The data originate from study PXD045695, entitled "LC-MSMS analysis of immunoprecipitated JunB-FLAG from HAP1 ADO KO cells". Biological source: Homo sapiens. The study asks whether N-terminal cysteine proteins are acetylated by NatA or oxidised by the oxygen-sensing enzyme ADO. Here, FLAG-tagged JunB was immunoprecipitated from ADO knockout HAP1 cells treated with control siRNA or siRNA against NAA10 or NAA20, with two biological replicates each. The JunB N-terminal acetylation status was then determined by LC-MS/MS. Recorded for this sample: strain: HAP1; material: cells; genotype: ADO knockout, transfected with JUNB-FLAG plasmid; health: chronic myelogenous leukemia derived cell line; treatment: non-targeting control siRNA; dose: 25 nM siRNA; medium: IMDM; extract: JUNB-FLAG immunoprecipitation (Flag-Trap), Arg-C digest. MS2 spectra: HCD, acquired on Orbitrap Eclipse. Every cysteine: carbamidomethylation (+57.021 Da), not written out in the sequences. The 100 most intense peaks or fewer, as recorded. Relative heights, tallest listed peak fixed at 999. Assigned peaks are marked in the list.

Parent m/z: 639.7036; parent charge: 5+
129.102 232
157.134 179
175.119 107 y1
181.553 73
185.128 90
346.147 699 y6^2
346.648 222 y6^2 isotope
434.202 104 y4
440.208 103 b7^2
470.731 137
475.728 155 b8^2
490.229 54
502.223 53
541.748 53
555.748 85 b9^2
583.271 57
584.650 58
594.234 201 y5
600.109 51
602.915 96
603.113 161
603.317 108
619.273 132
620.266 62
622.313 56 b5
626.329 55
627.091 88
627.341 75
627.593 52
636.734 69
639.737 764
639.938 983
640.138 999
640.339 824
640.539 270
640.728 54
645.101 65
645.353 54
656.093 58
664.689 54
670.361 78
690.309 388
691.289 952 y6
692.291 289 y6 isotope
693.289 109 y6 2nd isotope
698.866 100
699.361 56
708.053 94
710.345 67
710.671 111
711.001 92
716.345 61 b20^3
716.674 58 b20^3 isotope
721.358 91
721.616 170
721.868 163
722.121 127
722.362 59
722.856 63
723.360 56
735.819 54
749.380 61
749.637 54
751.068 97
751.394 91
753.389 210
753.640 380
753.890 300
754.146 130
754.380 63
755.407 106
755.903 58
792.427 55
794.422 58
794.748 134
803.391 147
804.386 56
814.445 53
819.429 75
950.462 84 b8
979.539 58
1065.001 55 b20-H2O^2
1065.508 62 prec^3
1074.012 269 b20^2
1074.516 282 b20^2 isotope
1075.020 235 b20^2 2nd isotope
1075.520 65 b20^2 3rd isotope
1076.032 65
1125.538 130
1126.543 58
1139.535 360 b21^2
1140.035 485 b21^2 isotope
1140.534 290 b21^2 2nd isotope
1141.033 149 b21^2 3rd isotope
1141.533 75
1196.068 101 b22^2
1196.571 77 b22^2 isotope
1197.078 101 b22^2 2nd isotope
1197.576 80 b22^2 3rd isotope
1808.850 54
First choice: RHQEAQEACSSQGLILHGSGMLLPCGSDR [very high]
Monoisotopic mass: 3193.4815 Da; Precursor error: +0.0 ppm; Share of listed intensity explained: 36%; Bonds covered: 11 of 28; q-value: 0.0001; From protein: Amyloid beta precursor like protein 1 (APLP1, P51693); Position in protein: 173-201; Species: Homo sapiens; Neutral mass: 3193.482 Da